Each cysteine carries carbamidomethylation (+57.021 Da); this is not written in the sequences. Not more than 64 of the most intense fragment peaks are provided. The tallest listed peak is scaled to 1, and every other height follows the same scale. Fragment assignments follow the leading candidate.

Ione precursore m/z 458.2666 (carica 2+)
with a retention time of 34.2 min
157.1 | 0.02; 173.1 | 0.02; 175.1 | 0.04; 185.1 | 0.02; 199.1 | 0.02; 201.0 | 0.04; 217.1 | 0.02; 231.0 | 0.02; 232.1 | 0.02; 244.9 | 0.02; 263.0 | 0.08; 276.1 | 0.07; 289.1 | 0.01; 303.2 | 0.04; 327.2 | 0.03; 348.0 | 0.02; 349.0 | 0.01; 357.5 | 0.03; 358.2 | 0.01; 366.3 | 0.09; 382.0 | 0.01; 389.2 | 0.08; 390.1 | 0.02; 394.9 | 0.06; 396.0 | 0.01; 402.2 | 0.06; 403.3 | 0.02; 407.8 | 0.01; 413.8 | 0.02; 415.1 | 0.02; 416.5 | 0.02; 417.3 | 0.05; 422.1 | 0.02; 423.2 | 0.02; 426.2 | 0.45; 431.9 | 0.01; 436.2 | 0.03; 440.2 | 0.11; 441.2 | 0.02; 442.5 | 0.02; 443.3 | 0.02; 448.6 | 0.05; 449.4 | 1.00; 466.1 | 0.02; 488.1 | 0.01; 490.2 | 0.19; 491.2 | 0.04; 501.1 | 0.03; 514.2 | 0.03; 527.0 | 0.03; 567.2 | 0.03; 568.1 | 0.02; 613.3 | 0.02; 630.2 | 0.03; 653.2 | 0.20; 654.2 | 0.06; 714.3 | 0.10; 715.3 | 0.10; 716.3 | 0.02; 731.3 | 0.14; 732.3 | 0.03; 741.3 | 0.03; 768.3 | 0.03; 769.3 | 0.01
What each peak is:
- 175.1: y1 +R
- 303.2: y2 +Q
- 402.2: y3 +V
- 501.1: y4 +V
- 630.2: y5 +E
- 731.3: y6 +T
- 366.3: y6++
- 185.1: b2 +AL
- 415.1: b4 +TE
- 514.2: b5 +V
- 741.3: b7 +VQ
- 714.3: y6-NH3
- 449.4: parent-H2O++
- 732.3: y6 isotope
Best candidate: ALTEVVQR
Posterior probability: 99%
Next best: n/a
Molecular formula: C39H70N12O13 | Error: +0.1 ppm | Cleavages seen: 6 of 7 | Organism: Escherichia coli | Residues whose order the peaks leave open: A1-L2

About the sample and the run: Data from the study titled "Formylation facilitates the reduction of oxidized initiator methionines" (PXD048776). The biological material was derived from Escherichia coli. The study asks how formylation or acetylation of initiator methionines affects their oxidation and their enzymatic reduction by methionine sulfoxide reductases. These two runs appear to be in vitro assays of a formylated MobB N-terminal substrate reduced by MsrA or by MsrB. Sample details: method: C18 nanoLC, Orbitrap Fusion Lumos, positive mode, DDA CID. The proteins had been digested by trypsin. Precursors were fragmented using CID. Fragment tolerance: 0.5 m/z.